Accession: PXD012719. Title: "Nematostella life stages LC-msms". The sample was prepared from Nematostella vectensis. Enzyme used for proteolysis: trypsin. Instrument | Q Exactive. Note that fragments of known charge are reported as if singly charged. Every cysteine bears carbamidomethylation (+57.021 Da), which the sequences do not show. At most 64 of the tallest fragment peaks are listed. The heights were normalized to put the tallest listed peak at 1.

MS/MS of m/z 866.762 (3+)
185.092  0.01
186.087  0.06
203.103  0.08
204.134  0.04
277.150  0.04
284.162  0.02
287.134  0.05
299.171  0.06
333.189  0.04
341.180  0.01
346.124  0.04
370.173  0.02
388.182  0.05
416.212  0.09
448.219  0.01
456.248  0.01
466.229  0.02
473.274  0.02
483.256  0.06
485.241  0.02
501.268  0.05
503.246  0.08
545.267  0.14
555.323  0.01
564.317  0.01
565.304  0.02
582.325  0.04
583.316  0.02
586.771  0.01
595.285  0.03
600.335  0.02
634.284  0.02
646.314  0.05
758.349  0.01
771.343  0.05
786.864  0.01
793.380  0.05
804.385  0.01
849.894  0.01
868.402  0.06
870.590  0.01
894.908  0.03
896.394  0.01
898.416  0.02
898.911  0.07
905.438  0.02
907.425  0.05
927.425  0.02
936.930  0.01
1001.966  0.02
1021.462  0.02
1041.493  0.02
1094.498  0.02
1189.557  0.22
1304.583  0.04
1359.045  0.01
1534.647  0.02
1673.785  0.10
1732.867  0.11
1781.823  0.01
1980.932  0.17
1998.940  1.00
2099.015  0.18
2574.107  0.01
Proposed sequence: TTGQLVPLDTGGNLHSHVHMSPDGK 99%
Modified residues: none | Formula: C110H176N34O37S | Monoisotopic mass: 2597.2656 Da | Explained intensity: 64% | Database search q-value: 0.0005 | Taxon: Nematostella vectensis | Observed mass: 2597.264 Da
What each peak is:
185.092: b2-18
186.087: int(GQ)
203.103: b2
204.134: y2
287.134: int(TGQ)
299.171: int(GQL)
370.173: b4-18
388.182: b4
416.212: y4
473.274: a5
483.256: b5-18
485.241: y5-18
501.268: b5
503.246: y5
582.325: b6-18
600.335: b6
634.284: y6
771.343: y7
786.864: y15^2
894.908: y17^2
1094.498: y10
1189.557: b23-17^2
1673.785: y16
1980.932: y19-18
1998.940: y19